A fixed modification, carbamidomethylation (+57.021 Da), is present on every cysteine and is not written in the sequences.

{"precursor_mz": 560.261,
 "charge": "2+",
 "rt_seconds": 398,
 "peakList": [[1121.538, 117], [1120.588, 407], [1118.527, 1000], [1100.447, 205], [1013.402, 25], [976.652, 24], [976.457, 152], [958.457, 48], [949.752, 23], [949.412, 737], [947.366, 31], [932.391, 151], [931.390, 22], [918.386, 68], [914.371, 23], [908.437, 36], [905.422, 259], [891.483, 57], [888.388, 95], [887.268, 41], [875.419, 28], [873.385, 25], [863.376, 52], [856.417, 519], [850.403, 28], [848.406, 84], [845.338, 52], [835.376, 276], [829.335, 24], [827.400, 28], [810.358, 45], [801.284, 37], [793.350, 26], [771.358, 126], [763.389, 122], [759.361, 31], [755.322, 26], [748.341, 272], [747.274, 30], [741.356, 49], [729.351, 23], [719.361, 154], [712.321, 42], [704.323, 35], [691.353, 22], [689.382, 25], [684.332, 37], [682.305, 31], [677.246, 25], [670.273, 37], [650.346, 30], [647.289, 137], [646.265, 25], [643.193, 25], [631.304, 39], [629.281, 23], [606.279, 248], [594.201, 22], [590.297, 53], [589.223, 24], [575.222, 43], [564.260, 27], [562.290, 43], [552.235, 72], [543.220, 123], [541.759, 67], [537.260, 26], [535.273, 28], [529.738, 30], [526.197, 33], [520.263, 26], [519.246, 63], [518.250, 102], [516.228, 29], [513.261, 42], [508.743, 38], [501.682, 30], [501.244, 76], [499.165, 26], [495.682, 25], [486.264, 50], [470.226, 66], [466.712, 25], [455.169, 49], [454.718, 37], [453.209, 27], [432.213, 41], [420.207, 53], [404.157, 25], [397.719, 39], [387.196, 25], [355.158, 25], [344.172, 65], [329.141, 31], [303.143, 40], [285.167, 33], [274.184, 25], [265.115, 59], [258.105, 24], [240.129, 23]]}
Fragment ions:
y8 949.412
y7 835.376
y6 748.341
y8-NH3 932.391
y5 647.289
y4 518.250
y9-NH3++ 516.228
b4-NH3 355.158
y2 274.184
y5-H2O 629.281
y8-H2O 931.390
ID: AVNSTEDEVR, probability 0.99
Modified residues: none; Elemental formula: C44H74N14O20; Calculated monoisotopic mass: 1118.5204 Da; Share of listed intensity explained: 22%; Bonds covered: 6 of 9; Precursor neutral mass: 1118.507 Da; Residues whose order the peaks leave open: A1-V2, D7-E8, V9-R10
Likely interfering peptide: AAAGELSSEQR, charge 2, m/z 559.77; its peaks: y3 432.213, b6 513.261, y4 519.246, y5 606.279, y6 719.361, y7 848.406, y8 905.422, y9 976.457

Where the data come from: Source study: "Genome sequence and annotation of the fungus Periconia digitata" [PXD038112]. The sample comes from Periconia digitata. The sample: strain: Y3 (CNCM I-4278); material: mycelium. Proteolysis was carried out with trypsin. The measurements were made on timsTOF Pro.